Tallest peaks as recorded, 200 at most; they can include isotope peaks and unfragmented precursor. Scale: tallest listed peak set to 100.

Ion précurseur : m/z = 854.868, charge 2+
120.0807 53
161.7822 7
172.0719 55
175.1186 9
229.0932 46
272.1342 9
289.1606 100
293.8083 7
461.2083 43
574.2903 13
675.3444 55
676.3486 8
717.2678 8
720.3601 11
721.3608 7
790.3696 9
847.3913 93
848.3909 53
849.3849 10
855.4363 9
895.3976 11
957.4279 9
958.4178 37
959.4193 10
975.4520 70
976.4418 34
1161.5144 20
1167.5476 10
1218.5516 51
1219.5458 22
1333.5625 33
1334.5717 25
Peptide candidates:
- NGGFDGWQGDTIGDNR [0.99]
Modifications: none | Formula: C71H101N23O27 | Matched intensity: 89% | Bonds covered: 13 of 15 | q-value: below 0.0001 | Source protein: Dextranase (dexA, Q54443) | Organism: Streptococcus mutans
Marked peaks: 120.0807 (Imm-F), 172.0719 (b2), 175.1186 (y1), 229.0932 (b3), 272.1342 (y2-NH3), 289.1606 (y2), 461.2083 (y4), 574.2903 (y5), 675.3444 (y6), 676.3486 (y6 M+1), 717.2678 (b7-NH3), 790.3696 (y7), 847.3913 (y8), 848.3909 (y8 M+1), 957.4279 (y9-H2O), 958.4178 (y9-NH3), 959.4193 (y9-NH3 M+1), 975.4520 (y9), 1161.5144 (y10), 1218.5516 (y11), 1219.5458 (y11 M+1), 1333.5625 (y12), 1334.5717 (y12 M+1)

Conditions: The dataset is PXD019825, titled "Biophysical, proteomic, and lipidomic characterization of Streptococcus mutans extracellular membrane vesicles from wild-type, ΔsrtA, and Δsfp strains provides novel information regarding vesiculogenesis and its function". organism=Streptococcus mutans serotype C. Experimental condition: material: cytoplasmic membrane; medium: Terleckyj defined medium; genotype: sfp deletion. The digest was prepared with trypsin. MS/MS acquired on Q Exactive HF.